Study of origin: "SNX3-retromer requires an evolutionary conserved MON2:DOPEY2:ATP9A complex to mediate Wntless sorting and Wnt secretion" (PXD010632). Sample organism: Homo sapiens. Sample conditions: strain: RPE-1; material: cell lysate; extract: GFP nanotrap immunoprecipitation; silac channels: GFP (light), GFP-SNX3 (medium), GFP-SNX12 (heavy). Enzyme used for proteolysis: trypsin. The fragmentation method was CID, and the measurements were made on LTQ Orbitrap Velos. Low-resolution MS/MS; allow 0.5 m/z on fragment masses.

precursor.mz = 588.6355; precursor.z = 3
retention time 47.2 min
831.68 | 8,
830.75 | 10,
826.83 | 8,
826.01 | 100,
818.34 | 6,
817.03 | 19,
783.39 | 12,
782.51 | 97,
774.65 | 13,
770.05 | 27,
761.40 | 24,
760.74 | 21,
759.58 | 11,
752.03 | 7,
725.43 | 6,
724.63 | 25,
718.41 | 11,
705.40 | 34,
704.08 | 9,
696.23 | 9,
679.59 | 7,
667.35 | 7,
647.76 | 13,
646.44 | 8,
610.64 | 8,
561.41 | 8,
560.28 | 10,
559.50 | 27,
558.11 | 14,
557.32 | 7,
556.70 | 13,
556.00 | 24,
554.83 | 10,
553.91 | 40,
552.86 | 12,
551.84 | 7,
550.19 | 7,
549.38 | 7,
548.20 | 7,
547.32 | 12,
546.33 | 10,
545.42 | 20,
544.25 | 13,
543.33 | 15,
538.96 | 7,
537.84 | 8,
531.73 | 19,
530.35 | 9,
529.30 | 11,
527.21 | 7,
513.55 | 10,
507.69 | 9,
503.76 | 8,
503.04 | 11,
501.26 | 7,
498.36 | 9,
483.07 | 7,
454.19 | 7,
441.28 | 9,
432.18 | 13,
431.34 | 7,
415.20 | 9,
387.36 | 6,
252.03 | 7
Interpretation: LSDDNTIGK[Label:13C(6)15N(2)]EEIQQR[Label:13C(6)15N(4)]
Reliability: 0.99
Modifications: a heavy SILAC label on K9 and a heavy SILAC label on R15
Chemical formula: C59[13C]12H120N16[15N]6O29
Backbone bonds with an ion: 7 of 14
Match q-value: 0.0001
Order taken from the database: G8-I12, Q13-R15
Fragment ions:
826.01	y14++
782.51	y13++
545.42	b5
759.58	b7
441.28	y3
610.64	y10++
646.44	b6
431.34	b4